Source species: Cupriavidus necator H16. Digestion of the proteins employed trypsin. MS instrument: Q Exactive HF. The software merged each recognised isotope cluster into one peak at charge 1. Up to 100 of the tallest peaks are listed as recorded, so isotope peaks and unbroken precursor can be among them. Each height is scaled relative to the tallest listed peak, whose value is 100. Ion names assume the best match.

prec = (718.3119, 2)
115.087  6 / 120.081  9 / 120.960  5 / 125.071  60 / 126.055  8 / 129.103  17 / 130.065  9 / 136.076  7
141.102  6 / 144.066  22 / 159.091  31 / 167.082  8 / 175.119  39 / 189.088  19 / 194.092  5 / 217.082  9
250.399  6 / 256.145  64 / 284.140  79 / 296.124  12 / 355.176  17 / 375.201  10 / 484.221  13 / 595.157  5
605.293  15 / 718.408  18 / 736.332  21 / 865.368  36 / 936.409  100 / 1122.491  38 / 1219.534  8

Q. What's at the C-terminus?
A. R = arginine.

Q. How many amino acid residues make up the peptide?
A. A total of 12 residues.

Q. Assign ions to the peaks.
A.
mz,ion
175.12,y1
375.20,y3
605.29,y5
736.33,y6
865.37,y7
936.41,y8
1122.49,y9
1219.53,y10
217.08,b2
296.12,b3-H2O
189.09,a2
256.15,int. PW-CO
284.14,int. PW
355.18,int. PWA
484.22,int. PWAE
159.09,immonium W

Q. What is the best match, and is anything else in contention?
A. DTPWAEMTEAER
Probability: 0.99
Next best: none close

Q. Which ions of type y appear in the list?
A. y1, y3, y5, y6, y7, y8, y9 and y10.

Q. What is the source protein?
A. UvrABC system protein A (uvrA2, Q0K0W6), residues 337 to 348.